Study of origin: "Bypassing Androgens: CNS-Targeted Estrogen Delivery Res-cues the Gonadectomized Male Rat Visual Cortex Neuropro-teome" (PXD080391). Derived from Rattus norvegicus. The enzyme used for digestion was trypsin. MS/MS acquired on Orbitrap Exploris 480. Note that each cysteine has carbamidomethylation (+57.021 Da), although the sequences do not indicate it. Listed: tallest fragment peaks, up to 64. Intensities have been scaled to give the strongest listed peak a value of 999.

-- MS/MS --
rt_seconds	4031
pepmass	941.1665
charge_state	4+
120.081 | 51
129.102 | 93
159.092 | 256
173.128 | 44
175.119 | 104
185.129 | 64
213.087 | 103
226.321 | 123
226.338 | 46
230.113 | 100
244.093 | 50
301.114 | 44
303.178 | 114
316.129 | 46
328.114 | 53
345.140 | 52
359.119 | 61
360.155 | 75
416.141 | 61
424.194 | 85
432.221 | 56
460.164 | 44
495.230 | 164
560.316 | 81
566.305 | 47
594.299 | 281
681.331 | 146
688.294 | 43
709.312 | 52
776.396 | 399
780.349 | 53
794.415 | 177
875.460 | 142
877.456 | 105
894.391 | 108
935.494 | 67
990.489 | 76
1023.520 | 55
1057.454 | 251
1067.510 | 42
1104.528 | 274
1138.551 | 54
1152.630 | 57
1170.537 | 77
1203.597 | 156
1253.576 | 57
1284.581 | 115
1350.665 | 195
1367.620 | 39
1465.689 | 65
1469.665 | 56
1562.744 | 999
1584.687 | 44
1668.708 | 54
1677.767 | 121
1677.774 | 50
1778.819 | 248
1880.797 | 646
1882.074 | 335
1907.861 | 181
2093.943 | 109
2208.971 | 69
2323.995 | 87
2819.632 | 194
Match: ASAGHAVSITQDDGGADDWETDPDFVNDVSEKEQR - 99%
Precursor error: +0.2 ppm
Explained intensity: 69%
Bond coverage: 28 of 34
Measured neutral mass: 3760.637 Da
Residues whose order the peaks leave open: A1-A3, G4-H5, T10-Q11, S30-E31
Peak annotations: [(120.081, "immonium F"), (159.092, "immonium W"), (175.119, "y1"), (213.087, "internal-DP"), (230.113, "b3"), (244.093, "internal-QD"), (301.114, "internal-DGGA"), (303.178, "y2"), (316.129, "internal-WE"), (328.114, "internal-DPD"), (345.140, "internal-TQD"), (359.119, "internal-QDD"), (360.155, "internal-PDF"), (416.141, "internal-QDDG"), (424.194, "b5"), (432.221, "y3"), (460.164, "internal-TQDD"), (495.230, "b6"), (560.316, "y4"), (566.305, "a7"), (594.299, "b7"), (681.331, "b8"), (688.294, "internal-PDFVND"), (776.396, "y6"), (794.415, "b9"), (875.460, "y7"), (877.456, "b10-18"), (990.489, "y8"), (1023.520, "b11"), (1104.528, "y9"), (1138.551, "b12"), (1203.597, "y10"), (1253.576, "b13"), (1350.665, "y11"), (1367.620, "b15"), (1465.689, "y12"), (1562.744, "y13"), (1584.687, "y28(2+)"), (1668.708, "b18"), (1677.774, "y14"), (1778.819, "y15"), (1907.861, "y16"), (2093.943, "y17"), (2208.971, "y18"), (2323.995, "y19")]